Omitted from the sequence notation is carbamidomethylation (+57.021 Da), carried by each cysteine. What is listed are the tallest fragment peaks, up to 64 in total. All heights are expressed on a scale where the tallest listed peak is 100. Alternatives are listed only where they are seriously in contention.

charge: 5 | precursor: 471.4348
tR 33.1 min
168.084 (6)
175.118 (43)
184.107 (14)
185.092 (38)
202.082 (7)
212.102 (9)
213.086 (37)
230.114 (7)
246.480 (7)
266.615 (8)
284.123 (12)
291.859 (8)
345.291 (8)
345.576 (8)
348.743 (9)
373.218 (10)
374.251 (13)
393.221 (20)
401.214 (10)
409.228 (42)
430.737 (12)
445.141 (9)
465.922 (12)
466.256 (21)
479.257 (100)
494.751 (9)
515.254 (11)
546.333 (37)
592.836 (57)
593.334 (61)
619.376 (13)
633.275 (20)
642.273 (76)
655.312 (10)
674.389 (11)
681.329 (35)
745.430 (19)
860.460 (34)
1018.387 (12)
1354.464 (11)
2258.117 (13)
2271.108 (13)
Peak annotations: 175.118: y_1, 185.092: internal PD-28, 212.102: internal QT-18, 213.086: internal PD, 230.114: internal QT, 284.123: internal PDA, 373.218: y_7^2+, 374.251: y_3, 430.737: y_8^2+, 479.257: y_9^2+, 546.333: y_5, 633.275: b_10-18^2+, 642.273: b_10^2+, 674.389: y_6, 745.430: y_7, 860.460: y_8
Top hit: HKRTEEEEEDLPDAQTAAKR
Est. probability: 0.90
Other candidates: n/a
Mods: none
Error: +3.0 ppm
From protein: Regulator of G-protein signaling 10 (RGS10, O43665)
Taxon: Homo sapiens

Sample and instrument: Species sampled: Homo sapiens. Conditions of this sample: material: cultured cells; fraction: HILIC fraction 14. Peptides were generated by digestion with trypsin. The fragments were produced by HCD.